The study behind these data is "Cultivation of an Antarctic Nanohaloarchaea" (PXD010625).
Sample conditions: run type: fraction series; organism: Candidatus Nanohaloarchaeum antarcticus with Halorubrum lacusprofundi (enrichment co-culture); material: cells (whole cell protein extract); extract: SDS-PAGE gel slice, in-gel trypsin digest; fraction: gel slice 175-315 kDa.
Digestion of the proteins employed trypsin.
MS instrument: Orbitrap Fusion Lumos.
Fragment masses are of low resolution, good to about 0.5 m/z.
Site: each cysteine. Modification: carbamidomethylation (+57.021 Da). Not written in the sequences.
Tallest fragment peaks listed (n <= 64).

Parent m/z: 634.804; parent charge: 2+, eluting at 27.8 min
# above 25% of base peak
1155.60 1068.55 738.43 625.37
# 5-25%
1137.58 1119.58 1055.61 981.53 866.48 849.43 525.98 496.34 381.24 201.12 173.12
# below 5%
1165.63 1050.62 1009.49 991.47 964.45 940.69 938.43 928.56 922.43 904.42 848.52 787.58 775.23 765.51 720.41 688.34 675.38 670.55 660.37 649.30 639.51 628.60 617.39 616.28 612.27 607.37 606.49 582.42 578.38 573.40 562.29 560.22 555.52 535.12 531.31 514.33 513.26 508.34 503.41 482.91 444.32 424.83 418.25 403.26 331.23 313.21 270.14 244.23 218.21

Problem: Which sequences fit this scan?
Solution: ISSDQIEDYAK - 99%

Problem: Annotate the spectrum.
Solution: y10 at 1155.60; y9 at 1068.55; y6 at 738.43; y5 at 625.37; y8 at 981.53; y7 at 866.48; y10-H2O at 1137.58; y4 at 496.34; y7-NH3 at 849.43; a2 at 173.12; b2 at 201.12; y3 at 381.24; y5-H2O at 607.37; b5 at 531.31; y9-H2O at 1050.62; b3-H2O at 270.14; y7-H2O at 848.52; b5-NH3 at 514.33; y10^2 at 578.38; y8-NH3 at 964.45; y5^2 at 313.21; b4 at 403.26; y2 at 218.21; b5-H2O at 513.26; y6-H2O at 720.41

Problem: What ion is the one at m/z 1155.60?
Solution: The annotation at m/z 1155.60 is y10, which stands for the last 10 residues (SSDQIEDYAK), charge 1+.

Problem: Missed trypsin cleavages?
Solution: No missed sites.

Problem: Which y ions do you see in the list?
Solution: y2, y3, y4, y5, y6, y7, y8, y9 and y10.

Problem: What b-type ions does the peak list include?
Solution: b2, b4 and b5.